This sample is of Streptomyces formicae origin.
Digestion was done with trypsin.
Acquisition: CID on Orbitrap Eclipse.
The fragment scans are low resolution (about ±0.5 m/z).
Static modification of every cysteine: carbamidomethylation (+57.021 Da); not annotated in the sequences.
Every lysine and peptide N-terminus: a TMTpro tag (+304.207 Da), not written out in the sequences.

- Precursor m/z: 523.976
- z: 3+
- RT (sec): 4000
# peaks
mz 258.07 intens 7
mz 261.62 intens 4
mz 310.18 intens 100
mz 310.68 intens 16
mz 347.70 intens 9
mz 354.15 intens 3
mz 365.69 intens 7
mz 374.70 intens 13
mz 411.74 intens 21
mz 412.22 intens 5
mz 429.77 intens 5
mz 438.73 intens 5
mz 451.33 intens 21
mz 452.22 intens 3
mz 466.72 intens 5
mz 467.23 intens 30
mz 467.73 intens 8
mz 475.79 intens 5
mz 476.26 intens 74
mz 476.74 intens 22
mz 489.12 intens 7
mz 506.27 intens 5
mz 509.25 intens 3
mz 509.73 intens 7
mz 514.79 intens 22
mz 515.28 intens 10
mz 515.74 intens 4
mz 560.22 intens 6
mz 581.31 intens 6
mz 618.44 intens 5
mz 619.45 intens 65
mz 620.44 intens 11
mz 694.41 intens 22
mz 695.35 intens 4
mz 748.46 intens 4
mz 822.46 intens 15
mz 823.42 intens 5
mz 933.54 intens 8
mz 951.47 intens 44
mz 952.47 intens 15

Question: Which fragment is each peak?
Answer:
y1 +K 451.33
y2(2+) +A 261.62
y3 +P 619.45
y3(2+) 310.18
y4 +E 748.46
y4(2+) 374.70
y5(2+) +Q 438.73
b2 +EF 581.31
b3 +L 694.41
b3(2+) 347.70
b4 +Q 822.46
b4(2+) 411.74
b5 +E 951.47
b5(2+) 476.26
y4-H2O(2+) 365.69
y5-H2O(2+) 429.77
b5-H2O 933.54
b5-H2O(2+) 467.23
y1+i 452.22
y3+i 620.44
b3+i 695.35
b4+i 823.42
b5+i 952.47

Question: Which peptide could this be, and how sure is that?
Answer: EFLQEPAK
Probability correct: 99%